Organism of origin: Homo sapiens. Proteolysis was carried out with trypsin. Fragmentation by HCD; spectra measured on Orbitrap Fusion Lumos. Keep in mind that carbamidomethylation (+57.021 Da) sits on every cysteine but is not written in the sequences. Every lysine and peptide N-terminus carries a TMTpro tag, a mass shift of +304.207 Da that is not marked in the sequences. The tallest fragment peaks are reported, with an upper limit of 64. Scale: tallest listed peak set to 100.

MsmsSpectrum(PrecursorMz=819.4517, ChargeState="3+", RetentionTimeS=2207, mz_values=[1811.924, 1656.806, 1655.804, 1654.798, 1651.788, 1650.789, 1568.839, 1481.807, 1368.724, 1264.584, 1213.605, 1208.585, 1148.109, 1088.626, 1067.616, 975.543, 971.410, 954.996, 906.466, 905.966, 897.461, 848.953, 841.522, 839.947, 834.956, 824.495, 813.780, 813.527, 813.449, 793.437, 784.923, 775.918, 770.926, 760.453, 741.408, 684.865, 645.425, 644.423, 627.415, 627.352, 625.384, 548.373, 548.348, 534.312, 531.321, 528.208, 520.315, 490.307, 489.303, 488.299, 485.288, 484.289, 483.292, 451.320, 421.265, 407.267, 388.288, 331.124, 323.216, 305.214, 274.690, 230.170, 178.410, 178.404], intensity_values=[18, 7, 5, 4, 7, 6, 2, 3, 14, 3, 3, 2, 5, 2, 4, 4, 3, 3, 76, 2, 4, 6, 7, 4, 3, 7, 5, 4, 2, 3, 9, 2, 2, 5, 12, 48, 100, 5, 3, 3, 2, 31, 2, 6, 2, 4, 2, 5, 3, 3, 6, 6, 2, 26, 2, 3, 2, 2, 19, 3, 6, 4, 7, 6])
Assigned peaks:
ion	m/z
y1 +K	451.320
y2 +P	548.373
y2++	274.690
y3 +P	645.425
y3++	323.216
y4 +D	760.453
y6 +SQ	975.543
y7 +I	1088.626
b2 +SR	548.348
b5 +PPV	841.522
b5++	421.265
b7 +PE	1067.616
b7++	534.312
b8++ +W	627.352
b9 +D	1368.724
b9++	684.865
b10 +I	1481.807
b10++	741.408
b11 +S	1568.839
b11++	784.923
b12++ +Q	848.953
b13 +D	1811.924
b13++	906.466
b14++ +P	954.996
y3-H2O	627.415
b2-NH3	531.321
b5-NH3	824.495
b11-H2O++	775.918
b12-H2O++	839.947
b13-H2O++	897.461
a5	813.527
p-H2O+++	813.449
p-NH3+++	813.780
internal SQD	331.124
internal PEWD	528.208
cleaved tag	305.214
Best candidate: SRPPVPEWDISQDPPK - 0.99
Formula: C99[13C]14H176N24[15N]4O32 | Intensity explained: 80% | Cleavages seen: 11 of 15 | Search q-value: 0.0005 | Source protein: Nucleolar protein 6 (NOL6, Q9H6R4) | Species: Homo sapiens | Precursor neutral mass: 2455.333 Da